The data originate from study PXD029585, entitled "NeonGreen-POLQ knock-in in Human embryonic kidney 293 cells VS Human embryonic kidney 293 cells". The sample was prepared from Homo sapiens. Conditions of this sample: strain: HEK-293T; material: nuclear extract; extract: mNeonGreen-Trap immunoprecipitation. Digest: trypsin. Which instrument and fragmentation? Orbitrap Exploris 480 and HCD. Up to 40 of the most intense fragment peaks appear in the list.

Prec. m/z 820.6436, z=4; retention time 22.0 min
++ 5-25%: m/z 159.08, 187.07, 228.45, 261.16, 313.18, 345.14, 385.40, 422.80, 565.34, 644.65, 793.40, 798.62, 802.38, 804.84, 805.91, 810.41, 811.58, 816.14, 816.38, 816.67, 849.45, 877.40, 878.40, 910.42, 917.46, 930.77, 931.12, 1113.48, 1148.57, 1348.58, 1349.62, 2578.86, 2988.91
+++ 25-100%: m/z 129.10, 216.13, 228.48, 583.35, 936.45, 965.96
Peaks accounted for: {"129.10": "y1-H2O+", "159.08": "a2+", "187.07": "b2+", "261.16": "y2+", "345.14": "b4+", "583.35": "y5+", "816.14": "prec-H2O++++", "816.38": "prec-NH3++++", "849.45": "y7+", "910.42": "b20++", "936.45": "y28+++", "965.96": "y19++", "1148.57": "y10+", "1349.62": "b14+"}
Leading candidate: DAASKPSGEGSFSKPGDGGSPSKPSDHEPPKNK [probable, 90%]
Molecular formula: C138H215N41O52
Theoretical neutral mass: 3278.5440 Da
Mass error: +0.4 ppm
Intensity explained: 45%
Protein match: Insulin receptor substrate 4 (IRS4, O14654)
Residues: 853-885
Organism: Homo sapiens
Precursor neutral mass: 3278.545 Da
Stretches of unproven order: D1-A2, A3-S4, P6-K14, P15-S20, P21-K23, P24-D26, H27-E28, P29-K31, N32-K33